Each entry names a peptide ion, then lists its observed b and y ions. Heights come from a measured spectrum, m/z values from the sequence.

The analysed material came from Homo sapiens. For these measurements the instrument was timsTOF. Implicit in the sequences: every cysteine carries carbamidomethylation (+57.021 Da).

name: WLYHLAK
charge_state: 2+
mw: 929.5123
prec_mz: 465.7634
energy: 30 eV
peak_mz: [331.23, 468.29, 600.29, 631.36, 713.38, 744.44]
ab: [646, 1000, 682, 903, 690, 496]
annotation: ["y3+", "y4+", "b4+", "y5+", "b5+", "y6+"]

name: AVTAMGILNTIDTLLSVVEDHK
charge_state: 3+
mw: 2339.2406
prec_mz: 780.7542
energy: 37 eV
peak_mz: [407.21, 474.24, 528.24, 627.31, 644.34, 726.38, 792.42, 813.41, 848.96, 934.01, 972.52, 999.53, 1085.57, 1085.60, 1140.63, 1301.68, 1368.74]
ab: [922, 529, 529, 387, 755, 671, 703, 374, 606, 1000, 374, 471, 316, 568, 316, 335, 232]
annotation: ["y7++", "b5+", "y4+", "y5+", "b7+", "y6+", "y14++", "y7+", "y15++", "y17++", "b10+", "y18++", "y20++", "b11+", "y10+", "b13+", "y12+"]

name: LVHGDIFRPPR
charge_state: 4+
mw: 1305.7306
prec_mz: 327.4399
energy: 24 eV
peak_mz: [369.22, 393.24, 450.76, 479.27, 547.80, 672.39, 785.48]
ab: [371, 756, 629, 1000, 305, 174, 521]
annotation: ["y3+", "y6++", "y7++", "y8++", "y9++", "y5+", "y6+"]

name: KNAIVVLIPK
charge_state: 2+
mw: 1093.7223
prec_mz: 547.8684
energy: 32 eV
peak_mz: [244.17, 314.18, 470.33, 526.33, 569.40, 625.40, 668.47, 738.49, 851.57, 852.59, 966.63]
ab: [884, 536, 1000, 714, 643, 732, 402, 750, 464, 956, 518]
annotation: ["y2+", "b3+", "y4+", "b5+", "y5+", "b6+", "y6+", "b7+", "b8+", "y8+", "y9+"]

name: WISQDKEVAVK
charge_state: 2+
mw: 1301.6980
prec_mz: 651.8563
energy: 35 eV
peak_mz: [300.17, 317.22, 387.20, 416.29, 545.33, 673.42, 758.38, 788.45, 887.43, 916.51, 986.49, 1003.54, 1057.53, 1116.63, 1156.60]
ab: [369, 695, 300, 428, 208, 481, 273, 262, 444, 118, 492, 1000, 315, 219, 182]
annotation: ["b2+", "y3+", "b3+", "y4+", "y5+", "y6+", "b6+", "y7+", "b7+", "y8+", "b8+", "y9+", "b9+", "y10+", "b10+"]